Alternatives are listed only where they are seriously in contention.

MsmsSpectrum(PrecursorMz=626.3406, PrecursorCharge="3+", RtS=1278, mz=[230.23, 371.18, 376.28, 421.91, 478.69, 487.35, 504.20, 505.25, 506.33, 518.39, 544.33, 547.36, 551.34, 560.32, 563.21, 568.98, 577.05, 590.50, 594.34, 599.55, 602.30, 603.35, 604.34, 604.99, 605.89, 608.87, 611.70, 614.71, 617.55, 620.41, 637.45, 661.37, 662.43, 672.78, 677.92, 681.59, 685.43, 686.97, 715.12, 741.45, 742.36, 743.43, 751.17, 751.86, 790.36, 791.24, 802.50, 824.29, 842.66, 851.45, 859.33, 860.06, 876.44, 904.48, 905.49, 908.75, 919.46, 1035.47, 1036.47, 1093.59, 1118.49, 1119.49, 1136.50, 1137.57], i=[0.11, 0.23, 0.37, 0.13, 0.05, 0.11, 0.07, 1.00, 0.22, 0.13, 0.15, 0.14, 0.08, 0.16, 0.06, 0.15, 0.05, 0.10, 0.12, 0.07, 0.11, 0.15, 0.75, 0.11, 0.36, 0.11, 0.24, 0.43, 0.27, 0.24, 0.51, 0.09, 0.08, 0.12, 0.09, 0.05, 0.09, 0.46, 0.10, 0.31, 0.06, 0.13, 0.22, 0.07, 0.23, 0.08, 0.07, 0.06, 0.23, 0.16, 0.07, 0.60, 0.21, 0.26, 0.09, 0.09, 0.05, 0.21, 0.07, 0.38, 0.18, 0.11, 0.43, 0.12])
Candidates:
- (tmt)-FGINENMTHVEK(tmt) [confident]
Calculated mass: 1875.9919 Da
Error: +4.3 ppm
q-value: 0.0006
Species: Escherichia coli
Neutral mass: 1876.000 Da
Annotated peaks:
- 371.18: y4^2
- 376.28: y1
- 421.91: y5^2
- 487.35: y6^2
- 505.25: y2
- 506.33: y2 M+1
- 518.39: b7^2
- 544.33: y7^2
- 547.36: b3
- 568.98: b8^2
- 604.34: y3
- 608.87: y8^2
- 620.41: prec-18^3
- 637.45: b9^2
- 661.37: b4
- 677.92: b10-18^2
- 686.97: b10^2
- 741.45: y4
- 742.36: y4 M+1
- 751.86: b11^2
- 790.36: b5
- 791.24: b5 M+1
- 904.48: b6
- 905.49: b6 M+1
- 1035.47: b7
- 1036.47: b7 M+1
- 1118.49: b8-18
- 1119.49: b8-18 M+1
- 1136.50: b8
- 1137.57: b8 M+1

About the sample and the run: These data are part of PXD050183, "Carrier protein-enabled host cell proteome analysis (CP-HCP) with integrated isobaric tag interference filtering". The sample is from Escherichia coli. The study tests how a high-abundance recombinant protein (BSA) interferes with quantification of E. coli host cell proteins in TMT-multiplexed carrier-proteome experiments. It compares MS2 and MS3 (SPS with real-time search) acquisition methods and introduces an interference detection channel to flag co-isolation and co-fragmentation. DH5-alpha E. coli grown in LB, lysed, trypsin-digested, TMT-labelled and multiplexed with varying carrier proteome and BSA; analysed on Orbitrap Fusion by data-dependent MS2 or SPS-MS3 with real-time search. Recorded for this sample: strain: DH5-alpha; material: cell lysate digest; medium: LB broth. Proteolysis was carried out with trypsin. Acquisition: CID on Orbitrap Fusion. Fragment tolerance: 0.5 m/z.